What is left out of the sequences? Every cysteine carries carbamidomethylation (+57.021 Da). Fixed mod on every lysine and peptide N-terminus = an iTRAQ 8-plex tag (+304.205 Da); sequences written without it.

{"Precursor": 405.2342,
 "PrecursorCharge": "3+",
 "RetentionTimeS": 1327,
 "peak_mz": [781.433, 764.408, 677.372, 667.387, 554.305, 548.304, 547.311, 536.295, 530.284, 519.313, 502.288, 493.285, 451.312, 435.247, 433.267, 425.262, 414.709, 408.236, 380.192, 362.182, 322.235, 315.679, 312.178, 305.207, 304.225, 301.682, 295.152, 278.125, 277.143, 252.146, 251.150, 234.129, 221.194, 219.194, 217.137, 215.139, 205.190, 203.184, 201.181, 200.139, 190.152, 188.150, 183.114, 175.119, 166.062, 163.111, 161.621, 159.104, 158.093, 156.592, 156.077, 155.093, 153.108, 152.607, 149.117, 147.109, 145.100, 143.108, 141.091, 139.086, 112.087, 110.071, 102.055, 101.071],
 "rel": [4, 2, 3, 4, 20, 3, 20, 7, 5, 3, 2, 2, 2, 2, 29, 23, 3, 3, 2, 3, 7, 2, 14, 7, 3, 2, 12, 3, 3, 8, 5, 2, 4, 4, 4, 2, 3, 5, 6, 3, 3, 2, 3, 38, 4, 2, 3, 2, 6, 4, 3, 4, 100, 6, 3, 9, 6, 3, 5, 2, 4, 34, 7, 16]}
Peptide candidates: {"QNLEIHR": "confident"}
Modifications: only the fixed ones | Elemental formula: C45[13C]7H88N17[15N]O15 | Monoisotopic mass: 1212.6882 Da | Mass error: -6.1 ppm | Explained intensity: 51% | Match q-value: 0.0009 | Order not fixed by the main ion series: none
Marked peaks: [(101.071, "imm(Q)"), (102.055, "imm(E)"), (110.071, "imm(H)"), (112.087, "imm(R-NH3)"), (156.592, "y2++"), (158.093, "y1-NH3"), (175.119, "y1"), (251.150, "int IH"), (295.152, "y2-NH3"), (312.178, "y2"), (362.182, "int EIH-H2O"), (380.192, "int EIH"), (408.236, "y3-NH3"), (425.262, "y3"), (433.267, "b1"), (530.284, "b2-NH3"), (536.295, "y4-H2O"), (547.311, "b2"), (554.305, "y4"), (667.387, "y5"), (764.408, "y6-NH3"), (781.433, "y6")]

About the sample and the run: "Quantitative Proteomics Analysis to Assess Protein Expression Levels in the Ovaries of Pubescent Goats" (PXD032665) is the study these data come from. The sample was prepared from Capra hircus. Sample details: strain: Anhui white goat; material: ovary; itraq mix: prepubertal and pubertal ovaries. Protein digestion was performed with trypsin. The peptides were measured on Q Exactive HF.